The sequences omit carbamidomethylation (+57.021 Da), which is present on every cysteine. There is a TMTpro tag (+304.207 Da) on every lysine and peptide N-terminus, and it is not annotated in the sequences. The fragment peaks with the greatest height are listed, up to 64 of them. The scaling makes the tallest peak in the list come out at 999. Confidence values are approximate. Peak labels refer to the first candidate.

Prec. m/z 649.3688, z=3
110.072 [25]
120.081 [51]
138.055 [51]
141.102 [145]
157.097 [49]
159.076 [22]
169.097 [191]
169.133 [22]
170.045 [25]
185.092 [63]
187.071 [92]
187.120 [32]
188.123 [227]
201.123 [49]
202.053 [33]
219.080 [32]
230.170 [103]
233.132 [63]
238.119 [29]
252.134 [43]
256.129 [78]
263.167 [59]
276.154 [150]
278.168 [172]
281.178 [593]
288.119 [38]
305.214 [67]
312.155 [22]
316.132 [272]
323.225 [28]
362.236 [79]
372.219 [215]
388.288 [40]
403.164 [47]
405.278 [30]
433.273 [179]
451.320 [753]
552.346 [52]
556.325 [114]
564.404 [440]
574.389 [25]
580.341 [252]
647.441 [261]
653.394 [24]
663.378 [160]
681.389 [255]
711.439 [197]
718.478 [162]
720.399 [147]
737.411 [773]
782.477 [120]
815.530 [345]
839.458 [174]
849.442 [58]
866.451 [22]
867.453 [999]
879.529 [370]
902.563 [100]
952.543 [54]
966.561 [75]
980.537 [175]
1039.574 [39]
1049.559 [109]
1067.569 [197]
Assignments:
120.081 → Imm-F
141.102 → int. PA-CO
157.097 → int. SP-CO
159.076 → int. TG
169.097 → int. PA
185.092 → int. SP
187.071 → int. GE
201.123 → int. IS
219.080 → int. AM[+15.9949]
238.119 → int. SPA-H2O
256.129 → int. SPA
288.119 → int. TGE
305.214 → intact tag
316.132 → int. PAM[+15.9949]
362.236 → b1
403.164 → int. SPAM[+15.9949]
405.278 → a2
433.273 → b2
451.320 → y1
552.346 → a3
564.404 → y2
580.341 → b3
647.441 → y3-CH4SO
653.394 → a4
663.378 → b4-H2O
681.389 → b4
711.439 → y3
718.478 → y4-CH4SO
720.399 → b5-H2O
782.477 → y4
815.530 → y5-CH4SO
839.458 → a6
849.442 → b6-H2O
867.453 → b6
879.529 → y5
902.563 → y6-CH4SO
952.543 → a7
966.561 → y6
980.537 → b7
1039.574 → a8
1049.559 → b8-H2O
1067.569 → b8
Candidate: GAFTGEISPAM[+15.9949]IK, almost certain, 99%
Modified residues: oxidation on M11
Molecular formula: C75[13C]14H146N16[15N]4O25S
Error: +0.3 ppm
Explained intensity: 71%
Bond coverage: 11 of 12
Protein match: Triosephosphate isomerase (TPI1, A0A9F2KUS9)
Protein's organism: Python bivittatus
Neutral mass: 1945.085 Da

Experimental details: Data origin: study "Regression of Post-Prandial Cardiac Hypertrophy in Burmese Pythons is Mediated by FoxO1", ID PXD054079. Biological source: Python bivittatus. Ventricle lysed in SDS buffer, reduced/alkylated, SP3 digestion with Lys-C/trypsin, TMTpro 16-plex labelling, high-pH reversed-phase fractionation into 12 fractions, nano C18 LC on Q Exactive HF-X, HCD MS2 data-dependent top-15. Sample details: material: heart ventricle tissue; mixed: pooled feeding timepoints (TMT multiplex). The digestion used trypsin. Analysis was carried out on Q Exactive HF-X. Where isotope peaks gave a fragment's charge, it was converted to its singly charged m/z.